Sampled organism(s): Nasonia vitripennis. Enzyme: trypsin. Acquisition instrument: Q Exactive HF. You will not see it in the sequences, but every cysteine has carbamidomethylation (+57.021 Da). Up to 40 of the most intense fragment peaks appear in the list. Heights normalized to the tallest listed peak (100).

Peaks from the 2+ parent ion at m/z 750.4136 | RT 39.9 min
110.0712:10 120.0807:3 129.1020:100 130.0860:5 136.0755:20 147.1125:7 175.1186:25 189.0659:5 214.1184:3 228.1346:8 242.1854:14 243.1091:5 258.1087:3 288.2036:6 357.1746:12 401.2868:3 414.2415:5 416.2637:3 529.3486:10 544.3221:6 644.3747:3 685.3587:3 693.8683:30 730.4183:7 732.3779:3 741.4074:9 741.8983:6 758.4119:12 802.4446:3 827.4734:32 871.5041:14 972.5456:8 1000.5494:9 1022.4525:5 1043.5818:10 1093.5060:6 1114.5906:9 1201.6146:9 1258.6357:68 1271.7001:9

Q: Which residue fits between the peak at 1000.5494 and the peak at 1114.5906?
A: The residue mass of asparagine (N) is 114.0429, which matches the gap of 114.0412.

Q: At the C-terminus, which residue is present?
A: That is arginine (R).

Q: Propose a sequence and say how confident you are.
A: LKGSNELNDQLLR, 0.99

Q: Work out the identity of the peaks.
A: y(1) +R = 175.1186 | y(2) +L = 288.2036 | y(3) +L = 401.2868 | y(4) +Q = 529.3486 | y(5) +D = 644.3747 | y(6) +N = 758.4119 | y(7) +L = 871.5041 | y(8) +E = 1000.5494 | y(9) +N = 1114.5906 | y(10) +S = 1201.6146 | y(11) +G = 1258.6357 | y(12) 2+ +K = 693.8683 | b(2) +LK = 242.1854 | y(12)-NH3 2+ = 685.3587 | prec-H2O 2+ = 741.4074 | prec-NH3 2+ = 741.8983 | internal LN = 228.1346 | internal NEL = 357.1746